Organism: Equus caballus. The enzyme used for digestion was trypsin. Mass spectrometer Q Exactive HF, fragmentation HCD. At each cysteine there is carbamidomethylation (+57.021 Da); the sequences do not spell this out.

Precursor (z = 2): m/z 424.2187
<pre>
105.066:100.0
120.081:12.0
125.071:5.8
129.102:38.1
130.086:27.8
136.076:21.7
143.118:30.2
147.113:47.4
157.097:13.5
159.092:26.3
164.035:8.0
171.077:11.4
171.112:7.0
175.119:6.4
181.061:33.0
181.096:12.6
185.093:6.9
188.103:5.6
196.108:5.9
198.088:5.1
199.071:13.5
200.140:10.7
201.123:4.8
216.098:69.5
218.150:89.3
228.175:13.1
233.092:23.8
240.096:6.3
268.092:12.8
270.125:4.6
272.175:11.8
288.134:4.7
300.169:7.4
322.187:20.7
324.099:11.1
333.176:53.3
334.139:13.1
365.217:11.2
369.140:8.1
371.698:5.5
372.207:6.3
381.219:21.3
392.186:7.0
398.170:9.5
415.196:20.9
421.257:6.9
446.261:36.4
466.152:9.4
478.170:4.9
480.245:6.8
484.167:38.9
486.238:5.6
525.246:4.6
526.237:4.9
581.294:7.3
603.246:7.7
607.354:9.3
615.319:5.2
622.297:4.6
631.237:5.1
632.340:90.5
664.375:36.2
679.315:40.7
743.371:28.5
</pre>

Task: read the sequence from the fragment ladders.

Neutral precursor mass: 846.423 Da, from m/z 424.2187 at charge 2+.

From a start of water plus a proton (19.018), the y ions read from the C-terminal end:
y1 147.113: +128.095 = K
y2 218.150: +71.037 = A
y3 333.176: +115.026 = D
y4 446.261: +113.085 = L/I
y5 632.340: +186.079 = W
From the final y ion to the full peptide (MH+): 215.09 = a gap (could be N + T, or Q + S, in either order)

That gives {215.09}WLDAK; these steps do not settle the rest. L stands for leucine or isoleucine, which have the same mass.

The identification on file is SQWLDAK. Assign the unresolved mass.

The gap of 215.09 is SQ, calculated 215.091.
Whole peptide: calculated 846.424 Da, measured 846.423.

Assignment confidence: firm
What each peak is: y(1) +K = 147.113, y(2) +A = 218.150, y(3) +D = 333.176, y(4) +L = 446.261, y(5) +W = 632.340, b(2) +SQ = 216.098, y(1)-H2O = 129.102, y(1)-NH3 = 130.086, y(2)-H2O = 200.140, y(2)-NH3 = 201.123, y(5)-NH3 = 615.319, y(6)-NH3 = 743.371, y(6)-H2O^2 = 371.698, b(2)-H2O = 198.088, b(2)-NH3 = 199.071, a(2) = 188.103, internal WL-CO = 272.175, internal WL = 300.169, internal WLD = 415.196, internal WLDA = 486.238, imm W = 159.092